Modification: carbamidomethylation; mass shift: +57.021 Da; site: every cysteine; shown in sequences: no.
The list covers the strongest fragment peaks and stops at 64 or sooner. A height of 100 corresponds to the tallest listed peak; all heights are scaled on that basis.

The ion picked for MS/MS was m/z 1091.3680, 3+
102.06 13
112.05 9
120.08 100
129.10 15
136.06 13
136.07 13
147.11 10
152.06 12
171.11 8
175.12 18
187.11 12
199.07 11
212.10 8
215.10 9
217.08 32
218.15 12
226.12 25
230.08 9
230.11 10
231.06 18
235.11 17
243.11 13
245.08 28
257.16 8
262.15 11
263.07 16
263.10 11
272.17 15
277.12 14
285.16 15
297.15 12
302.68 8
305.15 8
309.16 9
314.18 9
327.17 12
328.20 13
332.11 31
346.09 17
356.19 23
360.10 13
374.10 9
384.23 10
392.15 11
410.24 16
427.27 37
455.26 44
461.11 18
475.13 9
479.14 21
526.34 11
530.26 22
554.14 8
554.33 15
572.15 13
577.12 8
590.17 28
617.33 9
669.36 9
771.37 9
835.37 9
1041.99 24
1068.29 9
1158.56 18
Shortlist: {"VAGGGLVDEDDDDENDFEDVDDDDEM[+15.9949]DT[+79.9663]D": "90%"}
Precursor error: -0.2 ppm | Explained intensity: 43% | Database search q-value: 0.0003 | Source protein: Ribosome biogenesis protein RLP24 (NCU05235, Q7S8U9) | Residues: 198-226 | Taxon: Neurospora crassa | Precursor neutral mass: 3271.082 Da
Fragment ions:
mz,ion
120.08,immonium F
455.26,b6
427.27,a6
217.08,y2-H3PO4
332.11,y3-H3PO4
479.14,y4-H3PO4
461.11,internal DDDD
346.09,internal DDD
554.33,b7
285.16,b4
243.11,internal AGGG
360.10,internal DED
102.06,immonium E
526.34,a7
392.15,internal DFE
1068.29,y9-H3PO4
669.36,b8
475.13,internal DEDD
257.16,a4
171.11,b2
577.12,y4

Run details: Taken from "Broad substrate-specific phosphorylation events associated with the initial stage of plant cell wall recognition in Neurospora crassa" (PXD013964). Organism: Neurospora crassa. Sample details: strain: FGSC 2489; genotype: wild type; medium: Vogel's salts, pre-grown on 2% sucrose; treatment: D-glucose; dose: 2 mM; time: 2 minute; extract: IMAC phosphopeptide enrichment. Proteins were cut into peptides with trypsin. Which instrument? Q Exactive.